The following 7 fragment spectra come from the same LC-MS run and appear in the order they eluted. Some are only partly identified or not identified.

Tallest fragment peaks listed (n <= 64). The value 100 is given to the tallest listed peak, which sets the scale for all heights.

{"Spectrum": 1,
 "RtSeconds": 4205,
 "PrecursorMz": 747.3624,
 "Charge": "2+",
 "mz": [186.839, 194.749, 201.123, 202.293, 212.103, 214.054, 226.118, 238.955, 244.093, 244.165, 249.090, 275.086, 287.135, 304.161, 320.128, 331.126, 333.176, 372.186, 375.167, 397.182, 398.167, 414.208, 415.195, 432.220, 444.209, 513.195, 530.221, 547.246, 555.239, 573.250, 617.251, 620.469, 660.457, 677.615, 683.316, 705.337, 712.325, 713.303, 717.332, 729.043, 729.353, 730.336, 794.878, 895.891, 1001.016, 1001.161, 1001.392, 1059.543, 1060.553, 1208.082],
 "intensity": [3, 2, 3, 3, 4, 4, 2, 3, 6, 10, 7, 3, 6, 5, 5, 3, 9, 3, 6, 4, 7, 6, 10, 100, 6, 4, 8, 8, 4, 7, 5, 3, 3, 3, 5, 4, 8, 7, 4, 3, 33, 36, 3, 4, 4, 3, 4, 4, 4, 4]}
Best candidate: not identified

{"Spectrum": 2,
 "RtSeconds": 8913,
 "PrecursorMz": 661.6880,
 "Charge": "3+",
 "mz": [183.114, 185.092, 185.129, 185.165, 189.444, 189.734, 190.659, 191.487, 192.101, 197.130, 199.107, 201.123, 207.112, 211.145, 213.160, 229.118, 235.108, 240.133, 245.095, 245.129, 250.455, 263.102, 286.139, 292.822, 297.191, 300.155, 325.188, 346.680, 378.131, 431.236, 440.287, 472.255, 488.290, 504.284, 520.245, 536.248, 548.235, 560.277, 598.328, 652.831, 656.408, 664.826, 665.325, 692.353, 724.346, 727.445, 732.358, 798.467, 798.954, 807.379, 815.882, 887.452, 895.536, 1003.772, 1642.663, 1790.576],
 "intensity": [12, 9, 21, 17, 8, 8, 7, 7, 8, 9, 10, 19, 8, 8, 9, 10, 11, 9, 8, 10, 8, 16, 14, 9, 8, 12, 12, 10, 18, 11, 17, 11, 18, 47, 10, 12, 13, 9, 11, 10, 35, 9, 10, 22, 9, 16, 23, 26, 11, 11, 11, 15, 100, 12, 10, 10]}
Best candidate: VTTSAIGM(+15.99)YFPAAPTVALR isolated at M+1 [0.60]
Assignments: b2-H2O 183.114; b2 201.123; int PAA 240.133; y6 656.408; y7 727.445; y9 895.536

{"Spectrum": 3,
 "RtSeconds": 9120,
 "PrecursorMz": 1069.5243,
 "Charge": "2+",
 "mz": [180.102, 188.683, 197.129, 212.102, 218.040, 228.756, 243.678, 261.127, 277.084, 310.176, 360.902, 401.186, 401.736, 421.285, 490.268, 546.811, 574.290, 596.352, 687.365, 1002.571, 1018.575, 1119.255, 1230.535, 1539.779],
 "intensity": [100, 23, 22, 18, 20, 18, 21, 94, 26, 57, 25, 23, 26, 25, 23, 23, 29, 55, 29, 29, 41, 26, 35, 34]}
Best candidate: IM(+15.99)LGTYVLSAGYYDTYYK isolated at M+1 [0.60]
Assignments: b2-CH4SO 197.129; b2 261.127; y2 310.176; y4 574.290; y10 1230.535

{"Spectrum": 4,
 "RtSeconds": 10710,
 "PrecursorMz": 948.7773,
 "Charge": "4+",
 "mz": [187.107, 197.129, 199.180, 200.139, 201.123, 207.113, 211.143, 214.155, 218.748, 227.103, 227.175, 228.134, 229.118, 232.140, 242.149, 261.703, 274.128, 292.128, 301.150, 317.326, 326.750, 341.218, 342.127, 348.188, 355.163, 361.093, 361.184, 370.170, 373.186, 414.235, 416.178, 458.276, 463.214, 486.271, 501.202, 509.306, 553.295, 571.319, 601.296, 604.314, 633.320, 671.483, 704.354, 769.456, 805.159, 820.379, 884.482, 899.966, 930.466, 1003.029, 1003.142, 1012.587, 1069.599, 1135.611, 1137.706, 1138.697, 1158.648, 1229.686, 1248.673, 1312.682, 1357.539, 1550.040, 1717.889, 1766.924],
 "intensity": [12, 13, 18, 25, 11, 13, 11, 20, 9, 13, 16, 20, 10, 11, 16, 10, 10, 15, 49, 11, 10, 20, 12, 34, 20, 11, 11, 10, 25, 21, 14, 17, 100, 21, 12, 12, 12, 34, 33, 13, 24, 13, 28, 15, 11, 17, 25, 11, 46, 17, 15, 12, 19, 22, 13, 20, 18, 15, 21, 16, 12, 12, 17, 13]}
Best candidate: SVNILISEAQLKPEQVVILGYAIEN(+0.98)GKDVVPLEGR [0.20]; or SVNILISEAQLKPEQ(+0.98)VVILGYAIENGKDVVPLEGR [0.10]
Assignments (best match): b2 187.107; y2 232.140; int GYA 292.128; b3 301.150; int NIL 341.218; int PEQ 355.163; y3 361.184; b4 414.235; int SEAQ 416.178; b5-H2O 509.306; int PEQVV 553.295; y5 571.319; y7 769.456; y8 884.482; y9 1012.587; y10 1069.599; y23^2 1248.673; y16 1717.889

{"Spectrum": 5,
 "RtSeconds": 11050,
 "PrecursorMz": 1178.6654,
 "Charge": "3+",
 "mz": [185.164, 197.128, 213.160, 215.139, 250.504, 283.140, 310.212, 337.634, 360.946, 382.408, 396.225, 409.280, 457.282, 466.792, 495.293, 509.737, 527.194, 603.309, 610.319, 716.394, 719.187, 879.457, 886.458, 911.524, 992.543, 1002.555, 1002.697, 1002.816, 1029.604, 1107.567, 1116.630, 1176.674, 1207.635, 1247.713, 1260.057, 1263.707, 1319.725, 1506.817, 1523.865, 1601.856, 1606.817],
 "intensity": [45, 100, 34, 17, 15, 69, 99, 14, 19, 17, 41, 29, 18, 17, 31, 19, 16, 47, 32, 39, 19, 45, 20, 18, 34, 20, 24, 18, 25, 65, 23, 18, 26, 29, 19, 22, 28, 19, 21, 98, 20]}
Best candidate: VLPVIFSFKKPANLTLYPGQLVDIYIGEQAAK isolated at M+1 [0.80]; or VLPVIFSFKKPAN(+0.98)LTLYPGQLVDIYIGEQAAK [0.10]
Taxon: Chlorobaculum tepidum
Assignments (best match): a2 185.164; int PV 197.128; b2 213.160; int LT 215.139; int PAN 283.140; b3 310.212; int PANL 396.225; b4 409.280; int PVIF 457.282; int PGQLV 495.293; y6 603.309; int PGQLVD 610.319; y7 716.394; y8 879.457; y9 992.543; y10 1107.567; y12 1319.725; y15 1601.856

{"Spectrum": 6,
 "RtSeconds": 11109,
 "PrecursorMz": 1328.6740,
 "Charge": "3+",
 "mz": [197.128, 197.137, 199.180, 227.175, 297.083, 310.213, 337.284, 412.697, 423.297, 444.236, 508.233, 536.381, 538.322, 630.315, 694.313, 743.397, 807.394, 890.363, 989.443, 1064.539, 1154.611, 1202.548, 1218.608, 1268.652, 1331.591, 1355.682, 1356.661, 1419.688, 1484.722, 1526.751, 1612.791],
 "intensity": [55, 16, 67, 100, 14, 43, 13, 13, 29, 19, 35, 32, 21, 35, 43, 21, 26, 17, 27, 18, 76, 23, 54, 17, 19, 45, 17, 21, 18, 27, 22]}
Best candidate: LLLPVIIDPEYHYEAVNVEVQESNPNSLLWWM(+15.99)R isolated at M+1 [0.45]; or LLLPVIIDPEYHYEAVNVEVQESNPNSLLWW(+15.99)MR isolated at M+1 [0.15]
Assignments (best match): a2 199.180; b2 227.175; int LPV 310.213; int LLPV 423.297; y3-CH4SO 444.236; y3 508.233; b5 536.381; int PVIID 538.322; y4-CH4SO 630.315; y4 694.313; y5-CH4SO 743.397; y5 807.394; y9-CH4SO 1154.611; y9 1218.608; y10-CH4SO 1268.652; y11-CH4SO 1355.682; y11 1419.688; y12-CH4SO 1484.722; y13-CH4SO 1612.791

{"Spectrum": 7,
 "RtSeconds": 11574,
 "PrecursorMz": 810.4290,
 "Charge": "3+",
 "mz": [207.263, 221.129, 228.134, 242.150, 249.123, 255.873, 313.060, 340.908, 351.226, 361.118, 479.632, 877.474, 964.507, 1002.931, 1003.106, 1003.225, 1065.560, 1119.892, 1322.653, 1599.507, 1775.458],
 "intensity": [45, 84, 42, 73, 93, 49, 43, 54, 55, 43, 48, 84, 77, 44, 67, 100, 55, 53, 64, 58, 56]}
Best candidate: TFIQLLNYLGAETSFENNLLK isolated at M+1 [0.80]; or TFIQLLN(+0.98)YLGAETSFENNLLK [0.05]
Taxon: Chlorobaculum tepidum
Assignments (best match): a2 221.129; int LGA 242.150; b2 249.123; y7 877.474; y8 964.507; y9 1065.560; y12 1322.653

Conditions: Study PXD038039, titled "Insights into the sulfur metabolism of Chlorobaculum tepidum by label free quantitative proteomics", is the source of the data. Biological source: Chlorobaculum tepidum TLS. The sample: material: whole cell lysate; time: 40 hours post incubation. The sample was digested using trypsin. The fragments were produced by HCD.